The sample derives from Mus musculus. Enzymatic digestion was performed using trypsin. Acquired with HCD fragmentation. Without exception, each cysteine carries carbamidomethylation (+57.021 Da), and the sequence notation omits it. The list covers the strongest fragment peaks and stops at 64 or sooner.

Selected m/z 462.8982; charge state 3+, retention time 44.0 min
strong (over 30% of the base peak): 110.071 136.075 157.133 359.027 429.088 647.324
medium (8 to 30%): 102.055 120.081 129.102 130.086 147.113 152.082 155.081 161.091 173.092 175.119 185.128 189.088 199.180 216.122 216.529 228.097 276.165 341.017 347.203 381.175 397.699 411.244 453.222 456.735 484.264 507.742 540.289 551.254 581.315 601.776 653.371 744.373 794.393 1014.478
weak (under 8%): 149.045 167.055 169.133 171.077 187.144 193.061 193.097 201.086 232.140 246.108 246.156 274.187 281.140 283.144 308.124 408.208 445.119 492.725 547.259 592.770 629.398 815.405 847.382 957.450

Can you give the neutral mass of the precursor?
A neutral mass of 1385.673 Da follows from (m/z − 1.00728) × 3.

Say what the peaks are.
110.071 → imm H
120.081 → imm F
136.075 → imm Y
155.081 → internal-TA-H2O
157.133 → a2
161.091 → internal-TS-CO
171.077 → internal-TS-H2O
173.092 → internal-TA
175.119 → y1
185.128 → b2
189.088 → internal-TS
228.097 → internal-TSG-H2O
246.108 → internal-TSG
246.156 → y2
308.124 → internal-SGY
347.203 → y3
397.699 → y6²⁺
484.264 → y4
507.742 → y8²⁺
551.254 → y9²⁺
592.770 → y10-H2O²⁺
601.776 → y10²⁺
647.324 → y5
794.393 → y6
957.450 → y7
1014.478 → y8

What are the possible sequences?
* AITSGYFYHTAR - almost certain

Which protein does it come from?
Pre-mRNA-splicing factor ATP-dependent RNA helicase DHX16 (Dhx16, Q921Y1), residues 945 to 956.

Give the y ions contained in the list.
y1, y2, y3, y4, y5, y6, y7, y8, y9 and y10.